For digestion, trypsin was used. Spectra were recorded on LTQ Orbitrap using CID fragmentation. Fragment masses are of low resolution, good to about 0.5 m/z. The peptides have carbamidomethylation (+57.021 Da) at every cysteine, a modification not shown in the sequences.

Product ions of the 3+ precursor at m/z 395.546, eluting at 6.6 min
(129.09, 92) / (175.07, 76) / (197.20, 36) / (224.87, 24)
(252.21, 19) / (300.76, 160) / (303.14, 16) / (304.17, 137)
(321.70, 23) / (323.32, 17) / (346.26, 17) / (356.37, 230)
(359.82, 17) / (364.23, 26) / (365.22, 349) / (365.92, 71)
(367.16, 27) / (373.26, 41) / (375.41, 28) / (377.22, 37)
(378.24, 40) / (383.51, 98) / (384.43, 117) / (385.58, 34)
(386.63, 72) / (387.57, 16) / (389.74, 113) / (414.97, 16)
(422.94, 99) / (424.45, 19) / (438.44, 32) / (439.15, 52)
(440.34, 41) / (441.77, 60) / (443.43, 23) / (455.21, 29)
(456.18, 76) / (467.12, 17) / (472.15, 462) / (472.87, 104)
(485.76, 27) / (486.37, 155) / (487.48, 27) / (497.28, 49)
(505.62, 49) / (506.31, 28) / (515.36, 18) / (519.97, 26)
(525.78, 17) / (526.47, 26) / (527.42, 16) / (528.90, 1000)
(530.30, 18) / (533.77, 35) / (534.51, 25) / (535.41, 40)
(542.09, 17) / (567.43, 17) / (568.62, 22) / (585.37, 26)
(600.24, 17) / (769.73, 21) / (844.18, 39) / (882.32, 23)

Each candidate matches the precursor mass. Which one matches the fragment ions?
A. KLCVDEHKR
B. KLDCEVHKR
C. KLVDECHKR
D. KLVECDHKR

Option C, KLVDECHKR. Compare the matched b and y ions: 9 for A, 11 for B, 16 for C and 11 for D.

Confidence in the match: near certain, 99%
Marked peaks: 528.90 y8^2+, 472.15 y7^2+, 365.22 y5^2+, 356.37 y5-H2O^2+, 300.76 y4^2+, 389.74 precursor-H2O^3+, 422.94 y6^2+, 175.07 y1, 456.18 b4, 441.77 b7^2+, 373.26 b6^2+, 585.37 b5, 882.32 b7, 600.24 y4